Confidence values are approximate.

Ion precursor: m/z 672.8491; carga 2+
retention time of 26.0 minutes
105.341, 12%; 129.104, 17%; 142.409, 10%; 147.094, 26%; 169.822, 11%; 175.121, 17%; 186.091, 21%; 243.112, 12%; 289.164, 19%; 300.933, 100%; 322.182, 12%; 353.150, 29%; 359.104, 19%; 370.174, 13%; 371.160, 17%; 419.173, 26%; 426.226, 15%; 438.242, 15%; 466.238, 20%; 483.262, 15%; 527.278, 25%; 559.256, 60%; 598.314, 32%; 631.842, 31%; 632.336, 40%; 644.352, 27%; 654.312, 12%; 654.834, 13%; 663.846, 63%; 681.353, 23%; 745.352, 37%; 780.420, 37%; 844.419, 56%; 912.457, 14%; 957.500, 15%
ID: QGTTIVM(ox)ATHNR
Probability: 0.99
Modified residues: oxidation on M7
Explained intensity: 44%
Cleavages seen: 9 of 11
Protein: Cell division ATP-binding protein FtsE (ftsE, A0A1D2LB10)
Position in protein: 186-197
Measured neutral mass: 1343.684 Da
Order not shown by the fragments: Q1-G2
Fragment matches:
m/z 663.846: p-H2O(2+)
m/z 844.419: y_7
m/z 745.352: y_6
m/z 780.420: y_7-CH4SO
m/z 598.314: y_5
m/z 527.278: y_4
m/z 681.353: y_6-CH4SO
m/z 186.091: b_2
m/z 289.164: y_2
m/z 175.121: y_1
m/z 371.160: b_4-NH3
m/z 957.500: y_8
m/z 426.226: y_3
m/z 483.262: b_5-H2O
m/z 370.174: b_4-H2O

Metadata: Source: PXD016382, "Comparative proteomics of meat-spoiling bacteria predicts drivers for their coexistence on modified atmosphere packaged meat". Conditions of this sample: material: bacterial cells; medium: meat simulation medium; time: exponential growth phase. Cleaved with trypsin. How were the spectra acquired? On Q Exactive HF-X, using HCD.